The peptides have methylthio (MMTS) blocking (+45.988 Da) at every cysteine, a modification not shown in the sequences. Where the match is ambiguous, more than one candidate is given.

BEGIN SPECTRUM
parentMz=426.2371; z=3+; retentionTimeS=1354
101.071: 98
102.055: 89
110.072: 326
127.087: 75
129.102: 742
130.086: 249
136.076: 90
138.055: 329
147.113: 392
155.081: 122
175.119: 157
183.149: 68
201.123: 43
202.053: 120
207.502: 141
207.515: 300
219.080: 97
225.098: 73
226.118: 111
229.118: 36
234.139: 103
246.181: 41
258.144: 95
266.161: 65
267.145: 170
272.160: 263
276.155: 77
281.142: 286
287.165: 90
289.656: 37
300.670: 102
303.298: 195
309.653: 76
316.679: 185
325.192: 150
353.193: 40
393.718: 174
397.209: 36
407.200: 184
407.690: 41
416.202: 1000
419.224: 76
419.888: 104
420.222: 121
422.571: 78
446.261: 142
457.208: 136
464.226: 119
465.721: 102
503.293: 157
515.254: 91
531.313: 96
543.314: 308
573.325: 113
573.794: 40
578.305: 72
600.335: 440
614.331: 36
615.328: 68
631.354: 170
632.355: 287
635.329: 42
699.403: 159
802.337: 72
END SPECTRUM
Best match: KHSPQVGPGLEK
How sure: 99%
Modified residues: none; Formula: C56H93N17O17; Error: -3.2 ppm; Bond coverage: 8 of 11; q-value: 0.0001; Protein: Kinesin-like protein KIF20A (Kif20a, P97329); Protein positions: 525-536; Precursor neutral mass: 1275.689 Da; Residues the ladder does not order: K1-H2, P4-Q5, G9-L10
Fragment matches:
  101.071 imm. Q
  102.055 imm. E
  110.072 imm. H
  129.102 y1-18
  130.086 y1-17
  147.113 y1
  258.144 y2-18
  266.161 b2
  272.160 y5^2
  276.155 y2
  281.142 b5-17^2
  289.656 b5^2
  300.670 y6^2
  353.193 b3
  397.209 int(PGLE)
  446.261 y4
  543.314 y5
  578.305 b5
  600.335 y6
  699.403 y7

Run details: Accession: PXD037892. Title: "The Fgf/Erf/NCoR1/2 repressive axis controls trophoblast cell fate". Species of origin: Mus musculus. Experimental condition: strain: TSGFP trophoblast stem cell line; material: trophoblast stem cells; genotype: Tbl1x-3xFlag overexpression; treatment: PD0325901; dose: 3 µM; extract: anti-FLAG co-immunoprecipitation of nuclear extract, on-bead digest; method: Q Exactive HF. Proteins were digested with trypsin. Fragment ions were generated by HCD.